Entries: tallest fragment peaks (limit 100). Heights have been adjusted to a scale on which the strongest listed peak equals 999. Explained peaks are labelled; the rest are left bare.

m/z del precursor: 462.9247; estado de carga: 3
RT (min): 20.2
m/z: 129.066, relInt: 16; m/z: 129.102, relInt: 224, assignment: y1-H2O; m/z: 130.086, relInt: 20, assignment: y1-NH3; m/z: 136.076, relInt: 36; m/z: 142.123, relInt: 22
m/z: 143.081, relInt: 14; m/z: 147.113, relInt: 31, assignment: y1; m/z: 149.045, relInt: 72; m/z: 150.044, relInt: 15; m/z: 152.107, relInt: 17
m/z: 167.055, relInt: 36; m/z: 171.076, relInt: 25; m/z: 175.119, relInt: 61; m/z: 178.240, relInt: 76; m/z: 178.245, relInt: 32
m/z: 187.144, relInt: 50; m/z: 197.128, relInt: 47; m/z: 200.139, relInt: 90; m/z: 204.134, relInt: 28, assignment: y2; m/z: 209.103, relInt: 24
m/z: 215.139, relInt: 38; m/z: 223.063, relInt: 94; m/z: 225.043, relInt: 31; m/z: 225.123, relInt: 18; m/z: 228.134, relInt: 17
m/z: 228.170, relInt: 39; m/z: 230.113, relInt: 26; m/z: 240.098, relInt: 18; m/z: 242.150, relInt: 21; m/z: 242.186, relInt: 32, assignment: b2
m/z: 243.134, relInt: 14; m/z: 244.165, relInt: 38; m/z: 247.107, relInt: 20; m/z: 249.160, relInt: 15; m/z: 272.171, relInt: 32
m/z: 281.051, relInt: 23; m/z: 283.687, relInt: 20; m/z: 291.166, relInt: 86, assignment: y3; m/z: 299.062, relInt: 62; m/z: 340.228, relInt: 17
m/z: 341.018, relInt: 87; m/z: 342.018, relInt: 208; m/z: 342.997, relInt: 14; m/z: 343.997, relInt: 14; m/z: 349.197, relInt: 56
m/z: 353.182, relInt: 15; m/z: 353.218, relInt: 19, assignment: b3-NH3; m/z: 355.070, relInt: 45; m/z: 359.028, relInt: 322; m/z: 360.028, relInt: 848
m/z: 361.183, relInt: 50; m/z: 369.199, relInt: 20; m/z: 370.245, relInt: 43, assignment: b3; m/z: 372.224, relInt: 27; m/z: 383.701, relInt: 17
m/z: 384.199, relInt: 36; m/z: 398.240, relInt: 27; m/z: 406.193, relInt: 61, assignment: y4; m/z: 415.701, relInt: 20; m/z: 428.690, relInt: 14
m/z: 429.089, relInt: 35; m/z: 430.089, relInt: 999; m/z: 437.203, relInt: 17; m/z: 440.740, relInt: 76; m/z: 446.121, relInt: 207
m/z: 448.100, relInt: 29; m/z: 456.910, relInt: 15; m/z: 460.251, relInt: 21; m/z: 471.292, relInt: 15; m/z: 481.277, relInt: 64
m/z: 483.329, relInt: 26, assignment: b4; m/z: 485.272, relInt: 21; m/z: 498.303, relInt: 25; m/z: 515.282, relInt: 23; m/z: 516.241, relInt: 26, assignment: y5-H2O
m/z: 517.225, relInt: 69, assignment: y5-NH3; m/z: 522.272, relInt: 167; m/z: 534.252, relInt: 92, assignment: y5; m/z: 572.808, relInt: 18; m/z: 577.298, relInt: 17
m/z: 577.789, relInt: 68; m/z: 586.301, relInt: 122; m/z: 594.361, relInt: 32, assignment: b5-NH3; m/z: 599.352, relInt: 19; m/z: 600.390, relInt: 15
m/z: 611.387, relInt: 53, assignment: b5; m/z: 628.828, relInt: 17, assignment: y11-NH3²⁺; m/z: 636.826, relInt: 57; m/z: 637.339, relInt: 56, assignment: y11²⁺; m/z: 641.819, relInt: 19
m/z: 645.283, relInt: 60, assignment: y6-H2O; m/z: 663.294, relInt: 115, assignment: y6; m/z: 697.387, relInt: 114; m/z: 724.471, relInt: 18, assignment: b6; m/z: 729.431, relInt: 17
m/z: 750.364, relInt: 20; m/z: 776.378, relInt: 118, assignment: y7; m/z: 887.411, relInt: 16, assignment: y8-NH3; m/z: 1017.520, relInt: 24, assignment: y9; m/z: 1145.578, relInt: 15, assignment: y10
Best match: IKQIQLEQDSGK (0.99)
Mods: none
Calculated monoisotopic mass: 1385.7514 Da
Matched intensity: 20%
Backbone bonds with an ion: 11 of 11
Source protein: Glutamyl-tRNA(Gln) amidotransferase subunit B, mitochondrial (GATB, O75879)
Residues: 185-196
Taxon: Homo sapiens
Precursor neutral mass: 1385.752 Da
Stretches of unproven order: none

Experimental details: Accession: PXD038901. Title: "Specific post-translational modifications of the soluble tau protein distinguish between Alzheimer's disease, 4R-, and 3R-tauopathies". The sample comes from Homo sapiens. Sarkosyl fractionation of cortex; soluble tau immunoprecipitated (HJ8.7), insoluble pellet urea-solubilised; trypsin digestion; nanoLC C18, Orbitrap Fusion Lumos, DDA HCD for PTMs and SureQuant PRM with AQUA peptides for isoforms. The sample: material: post mortem brain cortex. The proteins had been digested by trypsin. MS/MS on Orbitrap Fusion Lumos, fragmentation by HCD.